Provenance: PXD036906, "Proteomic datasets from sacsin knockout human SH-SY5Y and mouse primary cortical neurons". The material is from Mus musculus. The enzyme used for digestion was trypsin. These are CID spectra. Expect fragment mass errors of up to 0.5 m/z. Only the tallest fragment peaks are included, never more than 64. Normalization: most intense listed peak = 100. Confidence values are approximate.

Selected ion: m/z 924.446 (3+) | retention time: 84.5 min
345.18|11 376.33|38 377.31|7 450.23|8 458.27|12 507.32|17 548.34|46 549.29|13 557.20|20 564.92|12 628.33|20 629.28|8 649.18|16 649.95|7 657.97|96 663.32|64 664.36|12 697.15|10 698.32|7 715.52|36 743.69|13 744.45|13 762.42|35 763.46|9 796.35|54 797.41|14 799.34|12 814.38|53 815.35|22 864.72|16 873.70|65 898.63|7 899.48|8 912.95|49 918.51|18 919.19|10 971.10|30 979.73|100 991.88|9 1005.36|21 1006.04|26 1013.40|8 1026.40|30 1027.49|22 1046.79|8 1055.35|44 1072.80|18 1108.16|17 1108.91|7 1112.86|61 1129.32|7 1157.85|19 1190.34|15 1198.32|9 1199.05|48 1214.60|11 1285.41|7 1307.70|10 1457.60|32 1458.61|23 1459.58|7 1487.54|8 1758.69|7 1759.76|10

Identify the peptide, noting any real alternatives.
- [TMT6plex]-DLVASVPDMQGDGEDNHVDGDK[TMT6plex] (99%)

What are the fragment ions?
  376.33 y1
  548.34 y3
  663.32 y4
  762.42 y5
  899.48 y6
  450.23 y6++
  1013.40 y7
  507.32 y7++
  564.92 y8++
  657.97 y10++
  743.69 y12++
  873.70 y14++
  979.73 y16++
  1072.80 y18++
  1108.16 y19++
  345.18 b1
  458.27 b2
  557.20 b3
  628.33 b4
  814.38 b6
  1026.40 b8
  1285.41 b10
  1457.60 b12
  1758.69 b15
  1005.36 b17++
  1055.35 b18++
  1112.86 b19++
  1198.32 b21++
  796.35 b6-H2O
  1157.85 y20++ or b9
  918.51 parent-H2O+++
  377.31 y1 M+1
  549.29 y3 M+1
  664.36 y4 M+1
  763.46 y5 M+1
  797.41 b6-H2O M+1
  815.35 b6 M+1
  1027.49 b8 M+1
  1458.61 b12 M+1

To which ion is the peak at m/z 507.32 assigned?
m/z 507.32: y7++, the last 7 residues (NHVDGDK), charge 2+.

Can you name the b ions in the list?
b1, b2, b3, b4, b6, b8, b10, b12, b15, b17, b18, b19 and b21.